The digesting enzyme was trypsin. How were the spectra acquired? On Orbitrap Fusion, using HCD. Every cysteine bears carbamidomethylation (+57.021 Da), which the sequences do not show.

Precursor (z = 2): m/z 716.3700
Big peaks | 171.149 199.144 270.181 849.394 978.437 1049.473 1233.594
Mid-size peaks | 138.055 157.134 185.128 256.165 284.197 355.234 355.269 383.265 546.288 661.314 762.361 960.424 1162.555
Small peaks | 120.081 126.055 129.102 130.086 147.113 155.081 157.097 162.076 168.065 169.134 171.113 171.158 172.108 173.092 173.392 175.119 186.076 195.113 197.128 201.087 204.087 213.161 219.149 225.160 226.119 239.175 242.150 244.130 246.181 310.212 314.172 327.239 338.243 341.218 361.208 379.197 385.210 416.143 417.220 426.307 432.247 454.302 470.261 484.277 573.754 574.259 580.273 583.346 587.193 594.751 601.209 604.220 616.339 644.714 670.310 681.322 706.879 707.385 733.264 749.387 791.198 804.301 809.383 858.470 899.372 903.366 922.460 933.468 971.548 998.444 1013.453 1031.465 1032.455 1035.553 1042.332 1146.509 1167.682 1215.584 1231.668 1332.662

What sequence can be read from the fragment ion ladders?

The neutral mass calculated from the precursor m/z 716.3700 and charge 2+ is 1430.725 Da.

y series, C-terminal end first, starting from the mass of water plus a proton (19.018):
y1 147.113: +128.095 = K
y2 246.181: +99.068 = V
y3 361.208: +115.027 = D
y4 432.247: +71.039 = A
y5 546.288: +114.041 = N
y6 661.314: +115.026 = D
y7 762.361: +101.047 = T
y8 849.394: +87.033 = S
y9 978.437: +129.043 = E
y10 1049.473: +71.036 = A
y11 1162.555: +113.082 = L/I
y12 1233.594: +71.039 = A
y13 1332.662: +99.068 = V
Whole peptide (MH+) minus the last y ion: 99.07 = V

b series, N-terminal residue first, counted from a proton (1.007):
b2 199.144: +198.137 = tentatively V + V
b3 270.181: +71.037 = A
b4 383.265: +113.084 = L/I
b5 454.302: +71.037 = A
b6 583.346: +129.044 = E

Record: peptide VVALAESTDNADVK, matched; mass 1430.725 Da, calculated. Caveat: nothing in these steps tells L from I.

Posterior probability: 99%
Annotation: 147.113: y1, 246.181: y2, 361.208: y3, 432.247: y4, 546.288: y5, 661.314: y6, 762.361: y7, 849.394: y8, 978.437: y9, 1049.473: y10, 1162.555: y11, 1233.594: y12, 1332.662: y13, 199.144: b2, 270.181: b3, 383.265: b4, 454.302: b5, 583.346: b6, 129.102: y1-H2O, 130.086: y1-NH3, 960.424: y9-H2O, 1031.465: y10-H2O, 1032.455: y10-NH3, 1215.584: y12-H2O, 171.149: a2, 355.269: a4, 426.307: a5, 157.134: int AL-CO, 171.113: int VA, 173.092: int AE-CO, 185.128: int AL, 201.087: int AE, 256.165: int ALA, 284.197: int VAL, 314.172: int LAE, 355.234: int VALA, 385.210: int ALAE, 416.143: int DNAD